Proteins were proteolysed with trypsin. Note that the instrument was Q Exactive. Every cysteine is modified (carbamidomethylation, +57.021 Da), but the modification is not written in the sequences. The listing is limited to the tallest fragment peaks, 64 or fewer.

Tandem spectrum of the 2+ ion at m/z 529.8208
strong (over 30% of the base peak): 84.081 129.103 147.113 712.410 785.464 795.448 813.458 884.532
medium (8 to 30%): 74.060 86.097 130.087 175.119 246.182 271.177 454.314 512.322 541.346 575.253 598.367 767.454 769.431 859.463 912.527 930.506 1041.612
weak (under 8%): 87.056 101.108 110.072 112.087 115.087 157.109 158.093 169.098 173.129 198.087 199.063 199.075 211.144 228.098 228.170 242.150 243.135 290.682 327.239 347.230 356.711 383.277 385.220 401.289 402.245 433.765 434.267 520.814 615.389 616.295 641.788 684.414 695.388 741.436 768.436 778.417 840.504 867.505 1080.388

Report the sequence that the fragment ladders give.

The neutral mass calculated from the precursor m/z 529.8208 and charge 2+ is 1057.627 Da.

From the C-terminus, the y series, with water plus one proton (19.018) as its origin:
y1 147.113: +128.095 = K
y2 246.182: +99.069 = V
y3 347.230: +101.048 = T
What remains between the final y ion and the whole peptide (MH+)? 711.40 = residues left unassigned

b-ion series, N-terminus onward, starting at 1.007 (a proton):
b? 383.277: +382.270 = residues left unassigned
b? 454.314: +71.037 = A
b? 541.346: +87.032 = S
b? 598.367: +57.021 = G
b? 712.410: +114.043 = N
b? 813.458: +101.048 = T
b? 912.527: +99.069 = V
Remainder from the last b ion to MH+ minus water: 128.10 = K

So far the sequence reads [gap 382.270]ASGNTVK, with masses in place of the unread parts.

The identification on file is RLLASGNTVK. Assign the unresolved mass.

382.270: RLL, 382.269 by calculation
Whole peptide: calculated 1057.624 Da, measured 1057.627.

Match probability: 0.99
Fragment assignments: 147.113: y1 +K, 246.182: y2 +V, 347.230: y3 +T, 383.277: b3 +RLL, 454.314: b4 +A, 541.346: b5 +S, 271.177: b5^2, 598.367: b6 +G, 712.410: b7 +N, 356.711: b7^2, 813.458: b8 +T, 912.527: b9 +V, 129.103: y1-18, 130.087: y1-17, 228.170: y2-18, 290.682: b6-18^2, 695.388: b7-17, 795.448: b8-18, 684.414: a7, 785.464: a8, 884.532: a9, 520.814: prec-18^2, 74.060: imm. T, 84.081: imm. K-17, 86.097: imm. L/I, 87.056: imm. N, 101.108: imm. K, 112.087: imm. R-17